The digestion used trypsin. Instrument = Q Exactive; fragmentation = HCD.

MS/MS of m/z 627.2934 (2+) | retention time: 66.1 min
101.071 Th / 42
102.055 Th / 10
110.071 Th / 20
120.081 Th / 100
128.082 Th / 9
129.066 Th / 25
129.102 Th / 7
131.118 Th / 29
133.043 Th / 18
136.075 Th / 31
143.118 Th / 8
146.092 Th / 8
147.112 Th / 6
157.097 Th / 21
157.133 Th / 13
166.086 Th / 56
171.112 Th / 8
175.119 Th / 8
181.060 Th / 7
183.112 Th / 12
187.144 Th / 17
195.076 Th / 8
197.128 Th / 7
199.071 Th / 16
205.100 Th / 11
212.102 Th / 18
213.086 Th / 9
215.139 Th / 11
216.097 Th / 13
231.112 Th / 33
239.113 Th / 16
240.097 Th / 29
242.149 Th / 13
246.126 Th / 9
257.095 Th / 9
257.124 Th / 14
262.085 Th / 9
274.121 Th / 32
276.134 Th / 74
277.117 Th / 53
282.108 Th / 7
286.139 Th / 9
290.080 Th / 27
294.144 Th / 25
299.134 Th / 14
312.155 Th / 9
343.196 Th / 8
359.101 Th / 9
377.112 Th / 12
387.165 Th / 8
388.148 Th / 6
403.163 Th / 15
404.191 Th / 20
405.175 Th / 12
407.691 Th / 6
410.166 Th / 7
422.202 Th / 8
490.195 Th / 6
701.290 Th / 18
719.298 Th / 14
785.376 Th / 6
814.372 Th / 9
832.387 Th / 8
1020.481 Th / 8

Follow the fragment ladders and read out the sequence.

The precursor ion (m/z 627.2934, charge 2+) has a neutral mass of 1252.572 Da.

y ladder, read from the C-terminal end, beginning with water plus a proton (19.018):
y1 166.086: +147.068 = F
y2 294.144: +128.058 = Q
y3 422.202: +128.058 = Q
From the final y ion to the whole peptide (MH+): 831.38 = a stretch that the mass alone does not identify

b ladder, starting at 1.007 for a proton, read from the N-terminus:
b2 274.121: +273.114 = maybe C(+57.02) + L/I, or S + W; order not shown
b3 403.163: +129.042 = E
b4 490.195: +87.032 = S
b6 719.298: +229.103 = maybe Q + T; order not shown
b7 832.387: +113.089 = L/I
Last b -> MH+ - H2O (whole peptide): 403.18 = a stretch that the mass alone does not identify

Combined: <273.114>ES<229.103>LQQF. These steps give only the mass of each gap. L stands for leucine or isoleucine, which have the same mass.

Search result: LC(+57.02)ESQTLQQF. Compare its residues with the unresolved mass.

273.114: LC(+57.02), 273.115 by calculation
229.103: QT, 229.106 by calculation
The whole peptide comes to 1252.576 Da, against 1252.572 measured.

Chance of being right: 0.99
Ions assigned: 166.086 y1, 294.144 y2, 422.202 y3, 274.121 b2, 403.163 b3, 490.195 b4, 719.298 b6, 832.387 b7, 276.134 y2-H2O, 277.117 y2-NH3, 404.191 y3-H2O, 405.175 y3-NH3, 701.290 b6-H2O, 814.372 b7-H2O, 246.126 a2, 343.196 int. QTL, 359.101 int. C(+57.02)ES-H2O, 377.112 int. C(+57.02)ES, 101.071 immonium Q, 102.055 immonium E, 120.081 immonium F, 133.043 immonium C(cam)